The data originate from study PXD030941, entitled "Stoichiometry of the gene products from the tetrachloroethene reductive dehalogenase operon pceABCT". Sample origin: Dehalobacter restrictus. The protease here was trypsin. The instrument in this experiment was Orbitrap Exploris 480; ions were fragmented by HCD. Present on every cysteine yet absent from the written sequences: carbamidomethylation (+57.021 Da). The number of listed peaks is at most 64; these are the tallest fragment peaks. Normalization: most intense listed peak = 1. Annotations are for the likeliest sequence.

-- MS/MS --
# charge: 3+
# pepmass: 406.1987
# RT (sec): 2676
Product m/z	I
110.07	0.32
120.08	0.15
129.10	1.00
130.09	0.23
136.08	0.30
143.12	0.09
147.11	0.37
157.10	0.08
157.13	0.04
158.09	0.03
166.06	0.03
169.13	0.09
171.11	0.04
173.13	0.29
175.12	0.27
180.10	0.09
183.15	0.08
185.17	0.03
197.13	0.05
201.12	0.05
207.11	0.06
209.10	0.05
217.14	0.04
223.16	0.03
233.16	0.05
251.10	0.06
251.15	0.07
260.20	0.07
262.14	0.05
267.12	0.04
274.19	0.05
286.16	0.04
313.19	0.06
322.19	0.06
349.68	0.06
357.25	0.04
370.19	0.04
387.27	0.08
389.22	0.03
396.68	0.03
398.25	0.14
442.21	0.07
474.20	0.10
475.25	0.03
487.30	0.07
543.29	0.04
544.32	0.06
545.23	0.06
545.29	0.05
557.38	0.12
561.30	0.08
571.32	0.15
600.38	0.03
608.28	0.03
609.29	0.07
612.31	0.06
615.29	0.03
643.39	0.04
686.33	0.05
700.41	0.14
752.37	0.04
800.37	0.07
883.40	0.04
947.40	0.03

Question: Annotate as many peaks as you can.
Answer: 147.11 -> y1, 262.14 -> y2, 475.25 -> y4, 612.31 -> y5, 800.37 -> y7, 947.40 -> y8, 474.20 -> y8^2, 157.10 -> b2, 130.09 -> y1-17, 883.40 -> y8-64, 442.21 -> y8-64^2, 129.10 -> a2, 110.07 -> imm. H

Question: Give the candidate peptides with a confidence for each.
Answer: GVIM[Oxidation]GMHNVDK
Confidence in the match: highly likely, 95%
Other possibilities: none close